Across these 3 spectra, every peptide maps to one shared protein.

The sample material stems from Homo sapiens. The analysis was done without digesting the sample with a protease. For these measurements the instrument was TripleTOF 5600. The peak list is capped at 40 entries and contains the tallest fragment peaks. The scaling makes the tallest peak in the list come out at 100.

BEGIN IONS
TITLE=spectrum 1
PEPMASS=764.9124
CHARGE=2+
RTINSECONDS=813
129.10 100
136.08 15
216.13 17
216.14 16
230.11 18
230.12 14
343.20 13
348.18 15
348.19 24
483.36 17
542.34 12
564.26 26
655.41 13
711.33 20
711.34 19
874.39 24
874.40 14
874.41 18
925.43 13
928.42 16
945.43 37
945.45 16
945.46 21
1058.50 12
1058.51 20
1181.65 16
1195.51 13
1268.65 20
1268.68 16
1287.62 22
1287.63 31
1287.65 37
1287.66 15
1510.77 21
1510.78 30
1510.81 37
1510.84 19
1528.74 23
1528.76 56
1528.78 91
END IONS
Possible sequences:
#1 LKTQLAYFTDSKN 98%
Annotation: {"348.19": "y3 +SKN", "564.26": "y5 +TD", "711.33": "y6 +F", "874.39": "y7 +Y", "945.43": "y8 +A", "1058.51": "y9 +L", "1287.62": "y11 +TQ", "655.41": "b6", "1181.65": "b10", "1268.65": "b11 +S", "928.42": "y8-NH3", "343.20": "int. TQL", "136.08": "immonium Y"}

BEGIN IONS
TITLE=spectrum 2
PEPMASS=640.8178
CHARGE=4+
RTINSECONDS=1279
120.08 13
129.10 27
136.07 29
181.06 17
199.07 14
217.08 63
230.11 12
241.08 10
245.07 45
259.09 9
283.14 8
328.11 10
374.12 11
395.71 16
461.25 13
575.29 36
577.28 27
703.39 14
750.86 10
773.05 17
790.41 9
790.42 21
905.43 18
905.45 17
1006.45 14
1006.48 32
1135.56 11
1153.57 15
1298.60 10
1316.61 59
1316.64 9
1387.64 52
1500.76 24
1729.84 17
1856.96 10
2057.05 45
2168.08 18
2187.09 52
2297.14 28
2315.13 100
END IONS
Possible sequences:
#1 DEEESLKTQLAYFTDSKNTGRQ 99%
Annotation: {"461.25": "y4", "575.29": "y5 +N", "703.39": "y6 +K", "790.42": "y7 +S", "395.71": "y7++", "905.45": "y8 +D", "1006.48": "y9 +T", "1153.57": "y10 +F", "577.28": "y10++", "1316.61": "y11 +Y", "1387.64": "y12 +A", "1500.76": "y13 +L", "750.86": "y13++", "1729.84": "y15 +TQ", "2187.09": "y19", "245.07": "b2 +DE", "374.12": "b3 +E", "1135.56": "y10-H2O", "1298.60": "y11-H2O", "217.08": "a2", "230.11": "int. TQ", "241.08": "int. EE-H2O", "259.09": "int. EE", "120.08": "immonium F", "136.07": "immonium Y"}

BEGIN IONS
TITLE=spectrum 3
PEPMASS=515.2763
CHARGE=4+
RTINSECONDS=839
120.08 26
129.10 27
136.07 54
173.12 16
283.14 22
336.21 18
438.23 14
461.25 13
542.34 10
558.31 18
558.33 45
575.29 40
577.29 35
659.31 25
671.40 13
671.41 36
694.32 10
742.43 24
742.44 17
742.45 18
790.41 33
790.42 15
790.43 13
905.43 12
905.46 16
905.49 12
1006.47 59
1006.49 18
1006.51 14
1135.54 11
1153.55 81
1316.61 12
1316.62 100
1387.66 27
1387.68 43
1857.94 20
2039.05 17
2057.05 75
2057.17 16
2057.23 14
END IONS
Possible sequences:
#1 SLKTQLAYFTDSKNTGRQ 99%
Annotation: {"461.25": "y4", "575.29": "y5 +N", "790.42": "y7 +SK", "905.43": "y8 +D", "1006.49": "y9 +T", "1153.55": "y10 +F", "577.29": "y10++", "1316.62": "y11 +Y", "1387.66": "y12 +A", "694.32": "y12++", "1857.94": "y16", "558.33": "b5", "671.41": "b6 +L", "336.21": "b6++", "742.44": "b7 +A", "905.49": "b8 +Y", "1135.54": "y10-H2O", "790.41": "b14-H2O++", "173.12": "a2", "120.08": "immonium F", "136.07": "immonium Y"}

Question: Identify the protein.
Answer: N-acetylglucosamine-1-phosphotransferase subunits alpha/beta (GNPTAB, Q3T906).

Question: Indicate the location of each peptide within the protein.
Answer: DEEESLKTQLAYFTDSKNTGRQ (905-926), SLKTQLAYFTDSKNTGRQ (909-926), LKTQLAYFTDSKN (910-922).

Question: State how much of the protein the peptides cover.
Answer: Coverage by residue: 22 of 1256 (2%).